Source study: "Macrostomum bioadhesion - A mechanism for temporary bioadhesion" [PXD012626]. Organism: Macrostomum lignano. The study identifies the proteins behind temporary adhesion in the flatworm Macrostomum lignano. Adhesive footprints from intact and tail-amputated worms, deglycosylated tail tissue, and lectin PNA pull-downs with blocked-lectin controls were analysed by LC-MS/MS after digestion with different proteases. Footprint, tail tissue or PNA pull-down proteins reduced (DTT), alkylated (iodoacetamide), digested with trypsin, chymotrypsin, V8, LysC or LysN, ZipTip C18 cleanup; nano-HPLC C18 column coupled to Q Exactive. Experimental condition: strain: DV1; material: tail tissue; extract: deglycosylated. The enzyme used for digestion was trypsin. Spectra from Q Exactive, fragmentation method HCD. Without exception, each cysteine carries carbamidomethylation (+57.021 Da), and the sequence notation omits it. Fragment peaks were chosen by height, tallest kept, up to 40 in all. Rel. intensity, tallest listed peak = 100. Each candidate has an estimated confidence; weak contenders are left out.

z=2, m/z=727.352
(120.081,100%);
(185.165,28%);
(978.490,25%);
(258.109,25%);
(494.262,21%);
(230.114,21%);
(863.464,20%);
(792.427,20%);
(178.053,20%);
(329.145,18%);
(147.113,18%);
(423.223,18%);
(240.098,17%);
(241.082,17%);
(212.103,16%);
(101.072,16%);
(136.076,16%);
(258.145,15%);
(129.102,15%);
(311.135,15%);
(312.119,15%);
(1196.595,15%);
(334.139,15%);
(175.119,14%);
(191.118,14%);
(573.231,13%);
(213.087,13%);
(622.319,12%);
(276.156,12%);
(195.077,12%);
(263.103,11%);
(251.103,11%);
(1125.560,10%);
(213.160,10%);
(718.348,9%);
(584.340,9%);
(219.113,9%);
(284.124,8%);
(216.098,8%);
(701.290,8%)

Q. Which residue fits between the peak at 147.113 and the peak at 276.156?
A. The separation is 129.043, consistent with glutamate (E) at residue mass 129.043.

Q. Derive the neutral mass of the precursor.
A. 1452.689 Da [(m/z − 1.00728) × 2].

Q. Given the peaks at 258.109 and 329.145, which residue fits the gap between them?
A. The step is 71.036; alanine (A) has residue mass 71.037 and matches it.

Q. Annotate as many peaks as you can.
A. 147.113 = y1 +K; 276.156 = y2 +E; 423.223 = y3 +F; 494.262 = y4 +A; 622.319 = y5 +Q; 792.427 = y7 +GL; 863.464 = y8 +A; 978.490 = y9 +D; 1125.560 = y10 +F; 1196.595 = y11 +A; 258.109 = b2 +QE; 329.145 = b3 +A; 129.102 = y1-18; 258.145 = y2-18; 240.098 = b2-18; 241.082 = b2-17; 311.135 = b3-18; 312.119 = b3-17; 573.231 = b5-18; 701.290 = b7-18; 101.072 = a1; 230.114 = a2; 718.348 = prec-18^2+; 191.118 = int(AF-28); 219.113 = int(AF); 263.103 = int(FD); 334.139 = int(AFD); 120.081 = Imm-F

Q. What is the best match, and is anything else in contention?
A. QEAFDAGLQAFEK
Confidence in the match: very strong
Lower-ranked matches: n/a

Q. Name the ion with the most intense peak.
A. m/z 120.081 is Imm-F: the immonium ion of phenylalanine.

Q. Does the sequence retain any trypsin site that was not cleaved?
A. Missed sites: 0.

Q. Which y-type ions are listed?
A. y1, y2, y3, y4, y5, y7, y8, y9, y10 and y11.